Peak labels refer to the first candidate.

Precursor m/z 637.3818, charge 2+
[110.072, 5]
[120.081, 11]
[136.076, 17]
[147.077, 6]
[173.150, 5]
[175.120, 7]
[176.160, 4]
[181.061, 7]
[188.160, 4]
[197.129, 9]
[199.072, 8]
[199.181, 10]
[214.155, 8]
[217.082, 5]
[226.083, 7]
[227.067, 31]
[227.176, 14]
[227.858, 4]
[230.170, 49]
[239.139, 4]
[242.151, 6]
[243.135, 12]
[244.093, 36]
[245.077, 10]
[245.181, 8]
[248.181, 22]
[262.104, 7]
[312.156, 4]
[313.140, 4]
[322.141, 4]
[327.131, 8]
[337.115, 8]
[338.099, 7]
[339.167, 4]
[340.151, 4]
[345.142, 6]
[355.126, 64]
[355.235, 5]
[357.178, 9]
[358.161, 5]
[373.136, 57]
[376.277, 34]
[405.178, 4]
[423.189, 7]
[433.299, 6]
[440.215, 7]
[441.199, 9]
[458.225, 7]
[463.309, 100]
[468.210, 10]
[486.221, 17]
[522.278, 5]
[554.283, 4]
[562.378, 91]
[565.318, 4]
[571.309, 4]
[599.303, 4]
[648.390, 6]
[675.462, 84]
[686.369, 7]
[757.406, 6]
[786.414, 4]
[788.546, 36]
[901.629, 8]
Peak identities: 376.277: y1+; 463.309: y2+; 562.378: y3+; 675.462: y4+; 788.546: y5+; 901.629: y6+; 245.077: b2+; 373.136: b3+; 486.221: b4+; 599.303: b5+; 227.067: b2-H2O+; 355.126: b3-H2O+; 468.210: b4-H2O+; 217.082: a2+; 345.142: a3+; 458.225: a4+; 571.309: a5+; 199.181: int(LL-CO); 214.155: int(QL-CO); 227.176: int(LL); 242.151: int(QL); 244.093: int(DQ); 355.235: int(QLL); 357.178: int(DQL); 230.170: intact tag
Putative peptide: EDQLLIVSK[TMT6plex] (0.99)
Mods: a TMT 6/10/11-plex tag on K9
Molecular formula: C54[13C]4H101N12[15N]O18
Theoretical neutral mass: 1272.7492 Da
Error: -0.1 ppm
Matched intensity: 73%
Cleavages seen: 7 of 8
Neutral mass: 1272.749 Da
Stretches of unproven order: E1-D2

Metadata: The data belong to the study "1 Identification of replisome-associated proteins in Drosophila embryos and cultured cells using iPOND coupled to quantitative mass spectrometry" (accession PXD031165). Species of origin: Drosophila melanogaster. Proteolytic enzyme: trypsin. Tandem mass spectra were obtained by HCD.